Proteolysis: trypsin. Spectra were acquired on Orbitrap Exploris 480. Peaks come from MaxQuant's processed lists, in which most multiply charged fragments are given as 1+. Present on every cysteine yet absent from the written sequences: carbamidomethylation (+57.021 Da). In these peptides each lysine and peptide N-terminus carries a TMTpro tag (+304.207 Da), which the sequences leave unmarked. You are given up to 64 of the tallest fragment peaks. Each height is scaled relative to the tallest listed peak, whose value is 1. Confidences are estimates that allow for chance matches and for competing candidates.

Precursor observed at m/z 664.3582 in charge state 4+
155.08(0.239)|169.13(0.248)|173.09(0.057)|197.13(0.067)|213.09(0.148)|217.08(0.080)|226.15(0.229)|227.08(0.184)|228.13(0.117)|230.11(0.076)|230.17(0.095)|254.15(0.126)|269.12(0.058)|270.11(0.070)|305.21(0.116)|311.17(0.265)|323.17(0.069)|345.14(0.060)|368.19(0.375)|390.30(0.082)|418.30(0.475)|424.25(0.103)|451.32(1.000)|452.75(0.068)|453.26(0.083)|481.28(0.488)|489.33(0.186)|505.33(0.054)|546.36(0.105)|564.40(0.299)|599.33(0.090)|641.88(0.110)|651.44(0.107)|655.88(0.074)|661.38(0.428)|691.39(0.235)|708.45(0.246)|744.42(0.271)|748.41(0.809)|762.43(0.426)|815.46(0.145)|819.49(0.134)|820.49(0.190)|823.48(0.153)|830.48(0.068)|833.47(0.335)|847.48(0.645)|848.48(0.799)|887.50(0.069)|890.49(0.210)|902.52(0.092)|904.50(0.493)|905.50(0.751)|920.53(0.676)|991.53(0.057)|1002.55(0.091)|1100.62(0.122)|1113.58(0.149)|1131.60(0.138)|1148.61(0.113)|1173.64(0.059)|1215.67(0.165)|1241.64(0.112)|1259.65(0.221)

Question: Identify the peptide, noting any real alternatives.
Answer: LAGDTAGTGTQISEQPDGSLK - 0.99

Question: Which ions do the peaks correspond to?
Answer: int TAG (230.11) | int PDG (270.11) | whole tag (305.21) | int SEQ (345.14) | a(1) (390.30) | b(1) (418.30) | y(1) (451.32) | b(2) (489.33) | b(3) (546.36) | y(2) (564.40) | y(3) (651.44) | b(4) (661.38) | y(4) (708.45) | b(5)-H2O (744.42) | b(5) (762.43) | b(6)-H2O (815.46) | y(5) (823.48) | b(6) (833.47) | b(7) (890.49) | y(6)-H2O (902.52) | y(6) (920.53) | b(8) (991.53) | b(10)-H2O (1131.60) | b(11)-H2O (1259.65)

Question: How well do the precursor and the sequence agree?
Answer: Taking 664.3587 as the calculated m/z, the error equals -0.7 ppm.

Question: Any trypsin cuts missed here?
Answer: No missed cleavages.

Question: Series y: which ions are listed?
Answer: y1, y2, y3, y4, y5 and y6.

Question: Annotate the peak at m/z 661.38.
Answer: m/z 661.38 is identified as b(4), representing the first 4 residues (LAGD), charge 1+.